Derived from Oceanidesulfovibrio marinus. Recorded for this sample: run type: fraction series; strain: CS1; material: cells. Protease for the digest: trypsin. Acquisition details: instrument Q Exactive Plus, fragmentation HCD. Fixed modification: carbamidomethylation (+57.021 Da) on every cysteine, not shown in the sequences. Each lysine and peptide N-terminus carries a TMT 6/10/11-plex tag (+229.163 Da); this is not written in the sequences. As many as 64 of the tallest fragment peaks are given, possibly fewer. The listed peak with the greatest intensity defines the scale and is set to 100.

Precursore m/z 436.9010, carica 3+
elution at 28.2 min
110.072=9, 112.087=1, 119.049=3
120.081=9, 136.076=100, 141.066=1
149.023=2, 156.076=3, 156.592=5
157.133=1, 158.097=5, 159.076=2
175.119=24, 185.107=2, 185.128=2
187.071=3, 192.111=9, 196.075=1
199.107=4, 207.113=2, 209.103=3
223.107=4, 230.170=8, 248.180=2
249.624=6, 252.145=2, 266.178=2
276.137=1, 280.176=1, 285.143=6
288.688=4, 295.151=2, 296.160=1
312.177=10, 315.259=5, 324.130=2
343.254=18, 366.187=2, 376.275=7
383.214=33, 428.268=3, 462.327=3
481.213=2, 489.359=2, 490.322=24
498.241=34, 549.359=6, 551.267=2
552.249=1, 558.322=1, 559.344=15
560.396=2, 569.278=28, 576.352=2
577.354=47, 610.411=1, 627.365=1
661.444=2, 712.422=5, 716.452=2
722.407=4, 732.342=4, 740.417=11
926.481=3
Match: LFSYADAHR
Probability: 99%
Elemental formula: C57[13C]4H90N15[15N]O16
Precursor error: -1.0 ppm
Intensity explained: 87%
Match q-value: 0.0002
Neutral mass: 1307.681 Da
Residues the ladder does not order: none
Assigned peaks: 110.07 (immonium H); 112.09 (immonium R-NH3); 120.08 (immonium F); 136.08 (immonium Y); 156.59 (y2++); 159.08 (internal AD-CO); 175.12 (y1); 187.07 (internal AD); 192.11 (y3++); 209.10 (internal AH); 230.17 (whole tag); 249.62 (y4++); 276.14 (y5-H2O++); 285.14 (y5++); 295.15 (y2-NH3); 312.18 (y2); 315.26 (a1); 324.13 (internal DAH); 343.25 (b1); 366.19 (y3-NH3); 383.21 (y3); 462.33 (a2); 481.21 (y4-NH3); 490.32 (b2); 498.24 (y4); 549.36 (a3); 551.27 (y5-H2O); 552.25 (y5-NH3); 559.34 (b3-H2O); 569.28 (y5); 577.35 (b3); 712.42 (a4); 722.41 (b4-H2O); 732.34 (y6); 740.42 (b4); 926.48 (b6)